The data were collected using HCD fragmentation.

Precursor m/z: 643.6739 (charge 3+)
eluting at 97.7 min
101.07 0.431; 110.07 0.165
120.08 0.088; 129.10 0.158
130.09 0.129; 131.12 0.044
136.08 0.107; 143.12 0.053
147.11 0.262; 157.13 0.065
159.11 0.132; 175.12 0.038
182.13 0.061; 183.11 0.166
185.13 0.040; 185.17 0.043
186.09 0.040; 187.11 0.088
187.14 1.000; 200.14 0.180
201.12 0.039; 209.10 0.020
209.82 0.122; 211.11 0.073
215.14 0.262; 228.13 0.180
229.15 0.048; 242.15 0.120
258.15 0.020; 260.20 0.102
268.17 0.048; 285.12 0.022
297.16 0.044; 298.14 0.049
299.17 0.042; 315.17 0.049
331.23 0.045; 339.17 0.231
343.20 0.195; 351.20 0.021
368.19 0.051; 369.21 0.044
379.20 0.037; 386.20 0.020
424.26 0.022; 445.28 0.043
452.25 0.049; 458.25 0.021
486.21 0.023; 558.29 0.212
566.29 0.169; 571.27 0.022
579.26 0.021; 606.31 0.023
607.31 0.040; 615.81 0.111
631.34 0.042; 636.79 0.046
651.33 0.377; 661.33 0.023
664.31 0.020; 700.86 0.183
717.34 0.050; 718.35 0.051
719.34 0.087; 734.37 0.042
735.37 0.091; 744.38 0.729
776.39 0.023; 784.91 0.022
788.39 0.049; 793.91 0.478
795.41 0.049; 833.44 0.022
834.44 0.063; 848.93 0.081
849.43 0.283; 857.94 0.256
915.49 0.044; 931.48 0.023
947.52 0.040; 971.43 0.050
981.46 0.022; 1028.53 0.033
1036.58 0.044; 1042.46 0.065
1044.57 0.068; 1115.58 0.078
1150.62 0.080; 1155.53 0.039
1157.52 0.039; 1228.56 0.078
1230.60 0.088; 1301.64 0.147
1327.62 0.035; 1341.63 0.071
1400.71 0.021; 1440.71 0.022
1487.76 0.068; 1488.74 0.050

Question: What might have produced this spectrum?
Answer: TLQVSVADAEQRGENALK, secure

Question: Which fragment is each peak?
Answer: 147.11 = y1 +K; 260.20 = y2 +L; 331.23 = y3 +A; 445.28 = y4 +N; 631.34 = y6 +GE; 915.49 = y8 +QR; 458.25 = y8^2+; 1115.58 = y10 +AE; 558.29 = y10^2+; 1230.60 = y11 +D; 615.81 = y11^2+; 1301.64 = y12 +A; 651.33 = y12^2+; 1400.71 = y13 +V; 700.86 = y13^2+; 744.38 = y14^2+ +S; 793.91 = y15^2+ +V; 857.94 = y16^2+ +Q; 215.14 = b2 +TL; 343.20 = b3 +Q; 129.10 = y1-18; 130.09 = y1-17; 735.37 = y14-18^2+; 784.91 = y15-18^2+; 848.93 = y16-18^2+; 849.43 = y16-17^2+; 424.26 = b4-18; 187.14 = a2; 157.13 = internal-AL-28; 159.11 = internal-VS-28; 185.13 = internal-AL; 186.09 = internal-NA; 187.11 = internal-VS; 200.14 = internal-QV-28; 228.13 = internal-QV; 242.15 = internal-LQ; 258.15 = internal-SVA; 297.16 = internal-QVS-18; 299.17 = internal-NAL; 315.17 = internal-QVS; 101.07 = immonium Q

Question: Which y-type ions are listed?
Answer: y1, y2, y3, y4, y6, y8, y10, y11, y12, y13, y14, y15 and y16.

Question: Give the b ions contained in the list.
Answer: b2 and b3.